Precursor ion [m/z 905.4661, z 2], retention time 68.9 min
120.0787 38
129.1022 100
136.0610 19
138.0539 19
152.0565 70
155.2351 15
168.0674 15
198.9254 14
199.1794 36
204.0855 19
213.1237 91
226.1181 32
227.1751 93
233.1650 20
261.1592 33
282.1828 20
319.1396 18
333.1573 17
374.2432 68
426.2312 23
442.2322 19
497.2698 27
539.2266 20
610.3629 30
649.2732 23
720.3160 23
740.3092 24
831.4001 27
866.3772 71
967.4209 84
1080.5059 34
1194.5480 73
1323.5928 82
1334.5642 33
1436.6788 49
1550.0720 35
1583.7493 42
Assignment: ILFIENLTAQQYGHY
How sure: firm
Mods: none; Calculated monoisotopic mass: 1808.9097 Da; Cleavages seen: 9 of 14; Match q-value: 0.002; Source protein: Semaphorin-7A (SEMA7A, O75326); Taxon: Homo sapiens; Observed mass: 1808.918 Da; Stretches of unproven order: A9-Q11, Y12-G13, H14-Y15
Fragment assignments: 120.0787 Imm-F, 199.1794 a2, 227.1751 b2, 233.1650 int. LF-CO, 261.1592 int. LF, 319.1396 y2, 374.2432 b3, 539.2266 y4, 866.3772 y7, 967.4209 y8, 1080.5059 y9, 1194.5480 y10, 1323.5928 y11, 1436.6788 y12, 1583.7493 y13

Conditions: Source species: Homo sapiens. Sample details: strain: C1R.B*35:01; material: B-lymphoblastoid cells; genotype: transfected with HLA-B*35:01; treatment: uninfected; extract: HLA class I peptides immunopurified with W6/32 antibody; fraction: pool 8. The peptides were not produced by a protease digestion step. MS instrument: Q Exactive.